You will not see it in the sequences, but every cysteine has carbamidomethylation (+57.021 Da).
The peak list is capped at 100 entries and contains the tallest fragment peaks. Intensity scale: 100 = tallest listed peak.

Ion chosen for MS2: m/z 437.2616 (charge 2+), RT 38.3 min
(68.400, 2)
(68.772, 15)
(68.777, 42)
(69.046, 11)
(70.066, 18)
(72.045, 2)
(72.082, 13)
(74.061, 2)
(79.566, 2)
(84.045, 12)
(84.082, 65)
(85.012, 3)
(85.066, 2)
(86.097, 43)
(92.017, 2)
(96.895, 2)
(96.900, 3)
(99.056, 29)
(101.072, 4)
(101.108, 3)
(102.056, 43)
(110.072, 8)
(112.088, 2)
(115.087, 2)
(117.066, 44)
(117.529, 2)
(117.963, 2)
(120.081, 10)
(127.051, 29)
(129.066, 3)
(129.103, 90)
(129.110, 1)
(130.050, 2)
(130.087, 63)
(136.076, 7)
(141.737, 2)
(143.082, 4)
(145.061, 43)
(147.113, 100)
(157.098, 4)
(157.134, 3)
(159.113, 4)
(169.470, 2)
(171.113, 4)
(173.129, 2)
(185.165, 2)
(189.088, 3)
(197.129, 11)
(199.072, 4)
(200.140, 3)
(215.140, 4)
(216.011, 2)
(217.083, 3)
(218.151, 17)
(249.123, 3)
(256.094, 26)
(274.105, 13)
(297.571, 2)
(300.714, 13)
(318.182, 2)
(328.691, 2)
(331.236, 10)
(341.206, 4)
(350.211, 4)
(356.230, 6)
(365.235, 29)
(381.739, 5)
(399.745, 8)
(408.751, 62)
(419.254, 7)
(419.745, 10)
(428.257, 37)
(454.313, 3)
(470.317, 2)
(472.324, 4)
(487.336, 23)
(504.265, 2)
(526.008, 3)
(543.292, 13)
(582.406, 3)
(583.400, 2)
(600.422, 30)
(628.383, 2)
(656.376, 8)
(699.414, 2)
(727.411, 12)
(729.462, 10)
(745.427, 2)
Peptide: GSEIRLAK 99%
Modified residues: none; Mass error: +0.8 ppm; Matched intensity: 76%; Backbone bonds with an ion: 7 of 7; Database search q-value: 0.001; Protein's organism: Mus musculus; Measured neutral mass: 872.509 Da
Labelled peaks: y1 147.113, y2 218.151, y3 331.236, y4 487.336, y5 600.422, y5 2+ 300.714, y6 729.462, y6 2+ 365.235, y7 2+ 408.751, b2 145.061, b3 274.105, b5 543.292, b6 656.376, b6 2+ 328.691, b7 727.411, y1-H2O 129.103, y1-NH3 130.087, y2-H2O 200.140, y5-NH3 583.400, y6-H2O 2+ 356.230, y7-H2O 2+ 399.745, b2-H2O 127.051, b3-H2O 256.094, a2 117.066, a6 628.383, a7 699.414, prec-H2O 2+ 428.257, internal SE-CO 189.088, internal SE-H2O 199.072, internal SE 217.083, internal IRLA 454.313, imm E-H2O 84.045, imm K-NH3 84.082, imm L/I 86.097, imm K 101.108, imm E 102.056, imm R-NH3 112.088

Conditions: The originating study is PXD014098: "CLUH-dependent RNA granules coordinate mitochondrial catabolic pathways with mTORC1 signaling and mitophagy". organism=Mus musculus. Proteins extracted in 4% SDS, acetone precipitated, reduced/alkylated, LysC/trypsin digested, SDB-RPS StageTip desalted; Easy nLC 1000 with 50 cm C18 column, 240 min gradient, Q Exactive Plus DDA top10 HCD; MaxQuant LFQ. The sample: material: primary hepatocytes; genotype: liver-specific Cluh knockout. Cleavage enzyme: trypsin. Peptides were fragmented with HCD.